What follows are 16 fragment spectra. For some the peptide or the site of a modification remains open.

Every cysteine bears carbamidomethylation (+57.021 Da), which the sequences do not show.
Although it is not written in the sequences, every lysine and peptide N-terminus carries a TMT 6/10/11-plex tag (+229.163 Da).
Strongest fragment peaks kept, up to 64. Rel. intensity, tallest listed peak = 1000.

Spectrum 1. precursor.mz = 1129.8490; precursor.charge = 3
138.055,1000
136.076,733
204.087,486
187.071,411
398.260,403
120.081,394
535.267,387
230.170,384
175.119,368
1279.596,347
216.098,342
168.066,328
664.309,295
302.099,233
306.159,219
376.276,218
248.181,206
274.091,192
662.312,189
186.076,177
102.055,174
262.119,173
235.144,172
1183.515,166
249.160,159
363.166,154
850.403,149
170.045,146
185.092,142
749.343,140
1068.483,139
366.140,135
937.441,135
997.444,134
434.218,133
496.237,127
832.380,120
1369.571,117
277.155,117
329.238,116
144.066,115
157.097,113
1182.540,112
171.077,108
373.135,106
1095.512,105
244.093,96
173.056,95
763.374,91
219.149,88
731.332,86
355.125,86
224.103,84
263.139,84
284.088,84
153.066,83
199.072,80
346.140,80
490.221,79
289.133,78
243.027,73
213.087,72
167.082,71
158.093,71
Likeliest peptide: VS[+79.9663]PSSTEADGELYVFNTPSGTSSVETQMR with an M+2 precursor
Probability correct: 90%
Competing matches: VS[+79.9663]PSSTEADGELYVFN[+0.9840]TPSGTSSVETQMR with an M+1 precursor (5%)
Deamidation and a 13C precursor both add about 1 Da.
Share of listed intensity explained: 67% | Backbone bonds with an ion: 17 of 28 | Precursor neutral mass: 3386.525 Da (M+2 peak) | Residues the ladder does not order: P3-E7, G10-E11, L12-T17, G20-T21
Peak labels (first sequence): immonium E 102.055, immonium F 120.081, immonium Y 136.076, int. PS-CO 157.097, y1-NH3 158.093, int. PS-H2O 167.082, int. DG 173.056, y1 175.119, int. PS 185.092, int. AD 187.071, int. NT 216.098, cleaved tag 230.170, int. YV-CO 235.144, int. ADG 244.093, int. LY-CO 249.160, int. FN 262.119, int. YV 263.139, int. LY 277.155, int. DGE-H2O 284.088, y2-NH3 289.133, int. DGE 302.099, y2 306.159, b1 329.238, int. FNT 363.166, int. EADG 373.135, b2-H3PO4 398.260, y3 434.218, b2 496.237, y4 535.267, b4-H2O 662.312, y5 664.309, b5-H2O 749.343, y6 763.374, y7 850.403, y8 937.441, b7 997.444, b8 1068.483, y10 1095.512, y11 1182.540, b9 1183.515, y12 1279.596, b11 1369.571

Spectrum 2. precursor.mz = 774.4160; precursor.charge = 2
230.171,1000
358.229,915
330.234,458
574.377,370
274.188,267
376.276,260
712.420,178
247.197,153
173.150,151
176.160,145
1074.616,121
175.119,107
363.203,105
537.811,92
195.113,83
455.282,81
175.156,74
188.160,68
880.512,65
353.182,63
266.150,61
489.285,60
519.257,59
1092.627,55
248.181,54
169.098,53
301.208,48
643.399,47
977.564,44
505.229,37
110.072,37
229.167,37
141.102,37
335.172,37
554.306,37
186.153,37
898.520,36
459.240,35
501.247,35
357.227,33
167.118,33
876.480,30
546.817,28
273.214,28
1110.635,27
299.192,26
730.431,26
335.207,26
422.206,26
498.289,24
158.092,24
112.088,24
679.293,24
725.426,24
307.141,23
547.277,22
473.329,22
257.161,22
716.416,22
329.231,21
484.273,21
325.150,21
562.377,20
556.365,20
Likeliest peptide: QPPPASS[+79.9663]PTK
Probability correct: 90%
Competing matches: QPPPAS[+79.9663]SPTK (10%)
The site of the modification is ambiguous.
Mass error: +0.8 ppm | Share of listed intensity explained: 62% | Backbone bonds with an ion: 4 of 9 | Precursor neutral mass: 1546.817 Da | Residues the ladder does not order: P3-S7, P8-T9
Peak labels (first sequence): int. PA-CO 141.102, int. PP-CO 167.118, int. PA 169.098, int. PP 195.113, cleaved tag 230.171, int. PPA 266.150, a1 330.234, int. PPAS 353.182, b1 358.229, int. PPPA 363.203, y1 376.276, b2 455.282, y8-H3PO4²⁺ 498.289, y9-H3PO4²⁺ 546.817, y8²⁺ 547.277, y3-H2O 556.365, y3 574.377, y4-H3PO4 643.399, precursor-H3PO4²⁺ 725.426, y5-H3PO4 730.431, b7-H3PO4 876.480, y7-H3PO4 898.520, y9-H3PO4 1092.627

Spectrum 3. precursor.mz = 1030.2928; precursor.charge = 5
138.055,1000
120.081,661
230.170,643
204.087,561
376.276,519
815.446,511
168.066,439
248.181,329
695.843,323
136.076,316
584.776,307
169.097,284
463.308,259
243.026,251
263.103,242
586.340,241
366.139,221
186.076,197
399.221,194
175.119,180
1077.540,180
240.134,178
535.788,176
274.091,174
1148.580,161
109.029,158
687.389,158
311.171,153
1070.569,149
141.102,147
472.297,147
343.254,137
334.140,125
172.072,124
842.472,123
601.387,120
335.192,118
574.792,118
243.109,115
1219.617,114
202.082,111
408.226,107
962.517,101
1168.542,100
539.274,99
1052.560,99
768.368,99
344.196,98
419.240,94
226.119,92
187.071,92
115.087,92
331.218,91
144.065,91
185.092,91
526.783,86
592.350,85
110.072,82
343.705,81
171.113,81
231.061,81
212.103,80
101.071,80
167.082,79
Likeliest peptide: not identified
Precursor neutral mass: 5146.428 Da

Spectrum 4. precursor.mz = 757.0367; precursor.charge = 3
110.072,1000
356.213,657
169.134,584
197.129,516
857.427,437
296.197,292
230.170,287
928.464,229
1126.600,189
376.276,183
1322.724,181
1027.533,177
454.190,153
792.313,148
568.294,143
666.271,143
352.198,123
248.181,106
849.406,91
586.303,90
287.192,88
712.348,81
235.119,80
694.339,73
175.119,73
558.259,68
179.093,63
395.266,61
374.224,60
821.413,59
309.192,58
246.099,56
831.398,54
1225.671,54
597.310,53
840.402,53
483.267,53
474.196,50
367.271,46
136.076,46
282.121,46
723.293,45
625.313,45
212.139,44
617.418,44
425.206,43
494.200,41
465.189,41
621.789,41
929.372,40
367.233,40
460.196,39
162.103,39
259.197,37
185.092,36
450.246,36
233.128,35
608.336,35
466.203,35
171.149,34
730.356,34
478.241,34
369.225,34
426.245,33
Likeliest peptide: GS[+79.9663]PDGSHPVVVAPYNGGPPR
Probability correct: 99%
Competing matches: none close
Mass error: -0.4 ppm | Share of listed intensity explained: 83% | Backbone bonds with an ion: 15 of 19 | Precursor neutral mass: 2268.088 Da | Residues the ladder does not order: P3-D4, S6-H7, P13-Y14
Peak labels: immonium H 110.072, immonium Y 136.076, int. PV-CO 169.134, y1 175.119, int. PV 197.129, cleaved tag 230.170, int. HP 235.119, a1 259.197, int. GSH 282.121, b1 287.192, int. PVV 296.197, y3-NH3 352.198, b2-H3PO4 356.213, int. VVAP 367.233, y3 369.225, int. PVVV 395.266, b7-H3PO4²⁺ 425.206, y4 426.245, b2 454.190, b7-H2O²⁺ 465.189, b7²⁺ 474.196, y5 483.267, int. PDGSH 494.200, b4-H3PO4 568.294, y6 597.310, b10²⁺ 621.789, b5-H3PO4 625.313, b4 666.271, b6-H3PO4 712.348, b5 723.293, b6-H2O 792.313, y8-NH3 840.402, b7-H3PO4 849.406, y8 857.427, y9 928.464, b7-H2O 929.372, y10 1027.533, y11 1126.600, y12 1225.671, y13 1322.724

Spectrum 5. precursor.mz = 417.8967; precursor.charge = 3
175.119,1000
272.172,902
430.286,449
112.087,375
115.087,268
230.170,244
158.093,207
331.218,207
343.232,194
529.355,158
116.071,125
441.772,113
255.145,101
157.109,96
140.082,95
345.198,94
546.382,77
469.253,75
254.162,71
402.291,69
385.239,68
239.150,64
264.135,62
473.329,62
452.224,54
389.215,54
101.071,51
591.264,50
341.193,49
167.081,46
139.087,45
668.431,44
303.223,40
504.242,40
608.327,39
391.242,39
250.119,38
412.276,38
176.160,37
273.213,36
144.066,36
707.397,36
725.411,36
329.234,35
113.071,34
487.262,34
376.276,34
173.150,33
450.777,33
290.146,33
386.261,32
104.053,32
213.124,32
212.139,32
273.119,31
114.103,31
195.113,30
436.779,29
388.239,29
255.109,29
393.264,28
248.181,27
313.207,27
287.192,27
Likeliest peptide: TVVRQS[+79.9663]PR
Probability correct: 90%
Competing matches: none close
Mass error: -1.3 ppm | Share of listed intensity explained: 69% | Backbone bonds with an ion: 6 of 7 | Precursor neutral mass: 1250.668 Da | Residues the ladder does not order: Q5-S6
Peak labels: immonium Q 101.071, immonium R-NH3 112.087, y1-H2O 157.109, y1-NH3 158.093, y1 175.119, cleaved tag 230.170, y2-H2O 254.162, y2-NH3 255.145, y2 272.172, a1 303.223, b1 331.218, y3-H3PO4 341.193, b4²⁺ 343.232, precursor-H3PO4³⁺ 385.239, a2 402.291, b2-H2O 412.276, b2 430.286, b6-H3PO4²⁺ 441.772, y4-H3PO4 469.253, b3 529.355, b4-NH3 668.431

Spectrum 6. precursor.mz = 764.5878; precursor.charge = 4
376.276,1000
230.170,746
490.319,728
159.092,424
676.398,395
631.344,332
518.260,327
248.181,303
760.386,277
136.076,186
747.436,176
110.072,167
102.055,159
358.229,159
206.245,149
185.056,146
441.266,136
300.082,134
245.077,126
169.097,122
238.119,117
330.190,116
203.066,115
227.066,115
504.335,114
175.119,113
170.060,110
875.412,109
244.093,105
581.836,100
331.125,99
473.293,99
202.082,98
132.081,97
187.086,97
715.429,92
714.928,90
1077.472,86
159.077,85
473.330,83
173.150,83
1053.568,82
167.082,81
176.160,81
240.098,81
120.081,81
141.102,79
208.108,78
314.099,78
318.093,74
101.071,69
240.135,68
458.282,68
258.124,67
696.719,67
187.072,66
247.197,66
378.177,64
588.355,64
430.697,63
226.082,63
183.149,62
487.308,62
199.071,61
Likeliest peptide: not identified
Precursor neutral mass: 3054.322 Da

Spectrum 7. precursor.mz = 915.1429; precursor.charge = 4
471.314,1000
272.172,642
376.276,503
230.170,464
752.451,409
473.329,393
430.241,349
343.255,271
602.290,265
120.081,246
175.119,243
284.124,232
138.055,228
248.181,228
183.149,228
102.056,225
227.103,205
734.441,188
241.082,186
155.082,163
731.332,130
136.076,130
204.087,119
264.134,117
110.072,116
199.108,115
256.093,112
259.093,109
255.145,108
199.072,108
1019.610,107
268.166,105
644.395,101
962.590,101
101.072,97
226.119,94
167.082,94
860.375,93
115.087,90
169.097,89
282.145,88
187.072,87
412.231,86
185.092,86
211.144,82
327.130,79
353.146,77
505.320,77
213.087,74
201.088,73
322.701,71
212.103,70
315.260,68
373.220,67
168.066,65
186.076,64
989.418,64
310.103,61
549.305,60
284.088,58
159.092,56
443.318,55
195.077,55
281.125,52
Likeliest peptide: unidentified
Precursor neutral mass: 3656.542 Da

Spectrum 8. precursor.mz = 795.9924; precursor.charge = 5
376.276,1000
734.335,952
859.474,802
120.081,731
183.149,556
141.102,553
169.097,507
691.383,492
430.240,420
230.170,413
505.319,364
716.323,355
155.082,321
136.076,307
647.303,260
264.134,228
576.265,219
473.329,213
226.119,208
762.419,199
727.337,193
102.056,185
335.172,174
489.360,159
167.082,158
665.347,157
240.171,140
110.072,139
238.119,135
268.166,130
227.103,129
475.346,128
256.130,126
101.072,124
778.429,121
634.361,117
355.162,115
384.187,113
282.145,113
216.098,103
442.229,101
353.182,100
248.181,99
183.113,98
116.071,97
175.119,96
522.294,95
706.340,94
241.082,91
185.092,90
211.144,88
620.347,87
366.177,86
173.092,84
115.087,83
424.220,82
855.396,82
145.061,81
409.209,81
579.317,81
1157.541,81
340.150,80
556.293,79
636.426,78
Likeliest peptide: unassigned
Precursor neutral mass: 3974.926 Da

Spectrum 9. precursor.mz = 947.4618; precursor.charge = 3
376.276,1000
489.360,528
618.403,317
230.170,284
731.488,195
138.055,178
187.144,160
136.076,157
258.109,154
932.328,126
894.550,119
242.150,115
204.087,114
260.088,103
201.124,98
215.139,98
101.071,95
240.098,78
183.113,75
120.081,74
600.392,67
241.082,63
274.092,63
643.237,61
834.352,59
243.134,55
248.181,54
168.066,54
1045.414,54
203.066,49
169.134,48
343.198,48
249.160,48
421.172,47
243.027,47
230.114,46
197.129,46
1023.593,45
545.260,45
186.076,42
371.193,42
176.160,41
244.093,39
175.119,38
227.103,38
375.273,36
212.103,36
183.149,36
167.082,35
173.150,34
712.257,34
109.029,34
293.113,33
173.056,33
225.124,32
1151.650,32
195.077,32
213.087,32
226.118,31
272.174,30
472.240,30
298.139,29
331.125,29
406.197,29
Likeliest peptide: S[+79.9663]MDSSDLSDGAVTLQEYLELK with an M+1 precursor
Probability correct: 95%
Competing matches: none close
Share of listed intensity explained: 79% | Backbone bonds with an ion: 10 of 20 | Precursor neutral mass: 2839.364 Da (M+1 peak) | Residues the ladder does not order: S1-D3, S4-D6, S8-L14
Peak labels: immonium Q 101.071, immonium Y 136.076, int. DG 173.056, int. LS-H2O 183.113, int. TL-CO 187.144, int. TL-H2O 197.129, int. LS 201.124, int. DS 203.066, int. TL 215.139, int. LE-H2O 225.124, int. QE-CO 230.114, cleaved tag 230.170, int. QE-H2O 240.098, int. LQ 242.150, int. LE 243.134, int. DGA 244.093, int. QE 258.109, int. SDG 260.088, int. EY 293.113, int. SDGA 331.125, int. TLQ 343.198, int. LQE 371.193, y1 376.276, int. EYL 406.197, int. QEY 421.172, int. TLQE 472.240, y2 489.360, b3-H3PO4 545.260, y3-H2O 600.392, y3 618.403, b3 643.237, b4-H2O 712.257, y4 731.488, b6-H3PO4 834.352, y5 894.550, b6 932.328, y6 1023.593, b7 1045.414, y7 1151.650

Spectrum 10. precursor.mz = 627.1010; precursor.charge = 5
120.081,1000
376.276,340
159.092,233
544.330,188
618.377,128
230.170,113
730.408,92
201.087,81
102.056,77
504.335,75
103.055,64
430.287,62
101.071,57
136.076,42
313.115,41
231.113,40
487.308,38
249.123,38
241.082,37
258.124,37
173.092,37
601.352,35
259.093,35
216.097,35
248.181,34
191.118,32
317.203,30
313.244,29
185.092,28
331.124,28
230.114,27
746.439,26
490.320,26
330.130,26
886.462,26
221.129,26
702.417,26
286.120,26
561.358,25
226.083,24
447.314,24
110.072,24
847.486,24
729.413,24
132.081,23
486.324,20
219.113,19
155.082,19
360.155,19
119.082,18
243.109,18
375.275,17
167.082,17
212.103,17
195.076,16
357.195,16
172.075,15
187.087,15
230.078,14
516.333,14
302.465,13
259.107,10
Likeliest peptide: no peptide assigned
Precursor neutral mass: 3130.469 Da

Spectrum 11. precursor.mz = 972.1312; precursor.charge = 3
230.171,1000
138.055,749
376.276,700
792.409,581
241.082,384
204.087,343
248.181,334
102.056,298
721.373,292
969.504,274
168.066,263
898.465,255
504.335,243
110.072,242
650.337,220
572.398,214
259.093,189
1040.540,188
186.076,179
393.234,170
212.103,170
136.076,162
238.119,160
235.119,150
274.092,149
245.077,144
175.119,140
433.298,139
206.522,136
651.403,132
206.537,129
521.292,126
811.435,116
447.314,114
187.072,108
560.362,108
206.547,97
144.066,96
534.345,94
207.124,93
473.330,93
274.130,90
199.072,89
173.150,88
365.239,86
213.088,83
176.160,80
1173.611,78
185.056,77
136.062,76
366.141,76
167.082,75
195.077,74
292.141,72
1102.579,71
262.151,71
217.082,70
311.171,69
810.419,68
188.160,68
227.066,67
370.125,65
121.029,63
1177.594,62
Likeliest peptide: YQEAAPNVANNT[+79.9663]GPHAASCFGAK with an M+1 precursor
Probability correct: 98%
Competing matches: none close
Share of listed intensity explained: 48% | Backbone bonds with an ion: 16 of 22 | Precursor neutral mass: 2913.372 Da (M+1 peak) | Residues the ladder does not order: P6-V8, N10-P14
Peak labels: immonium E 102.056, immonium H 110.072, immonium Y 136.076, cleaved tag 230.171, int. GPH 292.141, int. PNV 311.171, a1 365.239, y1 376.276, b1 393.234, y2 447.314, y3 504.335, b2 521.292, b3 650.337, y4 651.403, b4 721.373, b5 792.409, y5 811.435, y6 898.465, y7 969.504, y8 1040.540, b8 1102.579, b9 1173.611, y9 1177.594

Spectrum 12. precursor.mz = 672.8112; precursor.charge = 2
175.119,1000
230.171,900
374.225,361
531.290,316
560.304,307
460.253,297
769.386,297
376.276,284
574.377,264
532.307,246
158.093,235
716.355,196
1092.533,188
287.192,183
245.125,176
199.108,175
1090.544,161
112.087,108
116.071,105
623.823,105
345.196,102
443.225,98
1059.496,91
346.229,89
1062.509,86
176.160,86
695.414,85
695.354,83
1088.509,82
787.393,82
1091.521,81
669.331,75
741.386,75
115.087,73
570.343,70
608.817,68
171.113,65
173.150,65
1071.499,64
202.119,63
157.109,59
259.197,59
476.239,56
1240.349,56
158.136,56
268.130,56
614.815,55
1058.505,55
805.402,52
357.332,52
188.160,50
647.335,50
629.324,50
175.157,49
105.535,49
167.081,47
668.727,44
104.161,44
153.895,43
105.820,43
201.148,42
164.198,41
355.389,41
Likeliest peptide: GSWSS[+79.9663]APTSR
Probability correct: 90%
Competing matches: GSWS[+79.9663]SAPTSR (10%)
The site of the modification is ambiguous.
Mass error: +0.3 ppm | Share of listed intensity explained: 60% | Backbone bonds with an ion: 7 of 9 | Precursor neutral mass: 1343.608 Da | Residues the ladder does not order: P7-S9
Peak labels (first sequence): immonium R-NH3 112.087, y1-H2O 157.109, y1-NH3 158.093, int. PT-CO 171.113, y1 175.119, int. PT 199.108, cleaved tag 230.171, y2-NH3 245.125, a1 259.197, b1 287.192, a2 346.229, b2 374.225, y4-NH3 443.225, y4 460.253, y5 531.290, a3 532.307, b3 560.304, precursor-H3PO4²⁺ 623.823, b4-H2O 629.324, b4 647.335, b5-H3PO4 716.355, b6-H3PO4 787.393

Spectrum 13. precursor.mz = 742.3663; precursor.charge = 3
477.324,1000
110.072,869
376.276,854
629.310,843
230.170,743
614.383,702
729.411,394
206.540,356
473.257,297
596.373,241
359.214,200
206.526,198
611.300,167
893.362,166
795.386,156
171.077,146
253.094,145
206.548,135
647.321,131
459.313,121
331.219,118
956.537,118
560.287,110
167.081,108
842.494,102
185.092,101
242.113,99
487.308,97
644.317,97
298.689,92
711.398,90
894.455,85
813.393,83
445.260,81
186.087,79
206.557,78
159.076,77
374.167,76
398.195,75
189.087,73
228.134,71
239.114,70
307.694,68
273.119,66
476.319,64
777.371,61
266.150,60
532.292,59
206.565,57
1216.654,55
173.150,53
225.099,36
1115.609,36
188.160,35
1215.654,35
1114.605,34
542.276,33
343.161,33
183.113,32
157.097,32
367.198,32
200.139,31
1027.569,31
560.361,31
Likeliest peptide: ENSS[+79.9663]PSVTSANLDHTK
Probability correct: 55%
Competing matches: ENSSPS[+79.9663]VTSANLDHTK (45%)
The site of the modification is ambiguous.
Precursor neutral mass: 2224.077 Da
Peak labels (first sequence): immonium H 110.072, int. PS-CO 157.097, int. SA 159.076, int. PS-H2O 167.081, int. TS-H2O 171.077, int. PS 185.092, int. AN 186.087, int. TS 189.087, int. NL-CO 200.139, int. DH-CO 225.099, int. NL 228.134, cleaved tag 230.170, int. HT 239.114, int. DH 253.094, int. SAN 273.119, y3-H2O²⁺ 298.689, y3²⁺ 307.694, a1 331.219, int. NLD 343.161, b1 359.214, int. TSAN 374.167, y1 376.276, a2 445.260, y2-H2O 459.313, b2 473.257, y2 477.324, a3 532.292, b3-H2O 542.276, b3 560.287, y3-H2O 596.373, y3 614.383, b4-H3PO4 629.310, y4-H2O 711.398, y4 729.411, b6-H3PO4 813.393, y5 842.494, b6-H2O 893.362, y6 956.537, y7 1027.569, y8 1114.605, y8 iso1 1115.609, y9 1215.654

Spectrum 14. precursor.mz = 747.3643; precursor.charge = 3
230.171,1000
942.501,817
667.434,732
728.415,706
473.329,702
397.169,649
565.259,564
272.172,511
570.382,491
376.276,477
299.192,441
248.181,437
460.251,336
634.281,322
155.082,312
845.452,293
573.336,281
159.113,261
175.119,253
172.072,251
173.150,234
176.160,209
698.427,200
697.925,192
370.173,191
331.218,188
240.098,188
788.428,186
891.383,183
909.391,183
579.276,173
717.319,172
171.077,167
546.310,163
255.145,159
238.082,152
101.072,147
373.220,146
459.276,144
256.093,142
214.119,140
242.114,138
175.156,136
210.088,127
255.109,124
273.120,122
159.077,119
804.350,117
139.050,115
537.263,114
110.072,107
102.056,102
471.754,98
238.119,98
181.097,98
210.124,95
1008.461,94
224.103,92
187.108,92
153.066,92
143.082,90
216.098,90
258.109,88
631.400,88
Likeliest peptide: S[+79.9663]PASTSSVNGTPGSQLSTPR
Probability correct: 99%
Competing matches: none close
Mass error: +1.2 ppm | Share of listed intensity explained: 43% | Backbone bonds with an ion: 10 of 19 | Precursor neutral mass: 2239.071 Da | Residues the ladder does not order: P2-A3, S4-T11, S14-Q15
Peak labels: immonium Q 101.072, y1 175.119, int. PGS-H2O 224.103, cleaved tag 230.171, int. PGS 242.114, int. NGT-H2O 255.109, y2-NH3 255.145, y2 272.172, int. NGT 273.120, int. NGTP 370.173, y3 373.220, b1 397.169, y4 460.251, y9²⁺ 471.754, a3 537.263, b3 565.259, y5 573.336, b4-H2O 634.281, y7 788.428, y8 845.452, b7-H2O 909.391, y9 942.501, b8-H2O 1008.461

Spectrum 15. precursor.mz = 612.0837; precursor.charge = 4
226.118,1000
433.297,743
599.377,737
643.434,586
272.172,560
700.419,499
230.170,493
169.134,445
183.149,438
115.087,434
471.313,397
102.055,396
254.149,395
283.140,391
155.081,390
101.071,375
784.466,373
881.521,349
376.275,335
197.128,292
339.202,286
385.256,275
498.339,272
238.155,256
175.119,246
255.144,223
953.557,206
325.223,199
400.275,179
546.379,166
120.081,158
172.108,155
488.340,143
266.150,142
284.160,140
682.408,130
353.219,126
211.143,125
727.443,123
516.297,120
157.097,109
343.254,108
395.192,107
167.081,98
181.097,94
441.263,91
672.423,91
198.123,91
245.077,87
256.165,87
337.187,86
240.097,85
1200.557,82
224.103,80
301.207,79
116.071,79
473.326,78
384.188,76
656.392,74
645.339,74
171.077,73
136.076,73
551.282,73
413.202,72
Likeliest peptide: not identified
Precursor neutral mass: 2444.306 Da

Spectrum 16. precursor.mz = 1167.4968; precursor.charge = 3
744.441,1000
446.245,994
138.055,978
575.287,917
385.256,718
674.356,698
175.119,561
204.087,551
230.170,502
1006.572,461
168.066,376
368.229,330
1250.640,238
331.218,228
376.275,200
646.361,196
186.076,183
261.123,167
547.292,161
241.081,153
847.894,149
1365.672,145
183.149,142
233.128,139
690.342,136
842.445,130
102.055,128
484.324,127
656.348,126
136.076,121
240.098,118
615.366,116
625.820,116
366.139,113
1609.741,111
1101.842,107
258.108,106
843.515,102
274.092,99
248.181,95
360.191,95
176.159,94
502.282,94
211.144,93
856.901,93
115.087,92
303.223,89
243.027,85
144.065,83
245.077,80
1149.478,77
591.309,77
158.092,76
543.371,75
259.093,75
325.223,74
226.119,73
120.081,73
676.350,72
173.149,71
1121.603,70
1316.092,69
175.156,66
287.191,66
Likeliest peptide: no peptide assigned
Precursor neutral mass: 3499.469 Da

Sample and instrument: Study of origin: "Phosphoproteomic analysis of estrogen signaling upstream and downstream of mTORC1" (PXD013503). Organism: Homo sapiens. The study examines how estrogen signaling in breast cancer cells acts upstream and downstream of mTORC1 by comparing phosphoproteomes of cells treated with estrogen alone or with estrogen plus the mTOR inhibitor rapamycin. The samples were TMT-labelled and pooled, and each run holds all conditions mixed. The instrument in this experiment was Q Exactive.